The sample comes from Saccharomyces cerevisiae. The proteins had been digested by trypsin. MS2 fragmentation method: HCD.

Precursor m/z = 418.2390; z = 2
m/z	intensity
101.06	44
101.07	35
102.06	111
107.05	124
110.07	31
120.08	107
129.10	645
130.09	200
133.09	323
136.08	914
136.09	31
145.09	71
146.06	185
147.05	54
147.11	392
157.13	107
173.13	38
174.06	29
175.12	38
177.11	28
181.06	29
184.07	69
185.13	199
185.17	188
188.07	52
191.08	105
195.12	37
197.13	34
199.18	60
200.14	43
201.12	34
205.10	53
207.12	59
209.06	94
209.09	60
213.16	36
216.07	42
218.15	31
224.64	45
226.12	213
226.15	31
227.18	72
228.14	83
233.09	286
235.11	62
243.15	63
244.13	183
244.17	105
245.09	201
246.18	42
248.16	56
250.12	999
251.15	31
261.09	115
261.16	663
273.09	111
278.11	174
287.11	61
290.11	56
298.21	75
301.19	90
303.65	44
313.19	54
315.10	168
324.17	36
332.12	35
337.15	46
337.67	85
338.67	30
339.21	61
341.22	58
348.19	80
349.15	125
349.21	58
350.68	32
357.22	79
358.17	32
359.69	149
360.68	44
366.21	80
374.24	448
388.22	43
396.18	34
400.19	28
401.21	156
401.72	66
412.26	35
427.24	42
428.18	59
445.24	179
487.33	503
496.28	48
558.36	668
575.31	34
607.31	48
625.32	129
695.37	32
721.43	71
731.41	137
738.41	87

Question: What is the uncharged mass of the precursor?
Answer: Subtract 1.00728 from the m/z and multiply the result by 2: 834.463 Da.

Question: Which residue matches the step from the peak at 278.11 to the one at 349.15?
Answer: Subtraction gives 71.04, which matches the residue mass of alanine (A) (71.04).

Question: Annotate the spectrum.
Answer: 147.11 = y1, 261.16 = y2, 374.24 = y3, 487.33 = y4, 244.17 = y4^2+, 558.36 = y5, 721.43 = y6, 278.11 = b2, 349.15 = b3, 129.10 = y1-18, 130.09 = y1-17, 243.15 = y2-18, 244.13 = y2-17, 357.22 = y3-17, 261.09 = b2-17, 332.12 = b3-17, 250.12 = a2, 157.13 = internal AL-28, 185.13 = internal AL, 199.18 = internal LL-28, 200.14 = internal LN-28, 207.12 = internal YA-28, 227.18 = internal LL, 228.14 = internal LN, 235.11 = internal YA, 298.21 = internal ALL, 341.22 = internal LLN, 348.19 = internal YAL, 136.08 = Imm-Y

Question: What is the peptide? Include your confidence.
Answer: NYALLNK
Confidence: high

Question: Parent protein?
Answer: Small ribosomal subunit protein uS2m (MRP4, P32902), residues 99 to 105.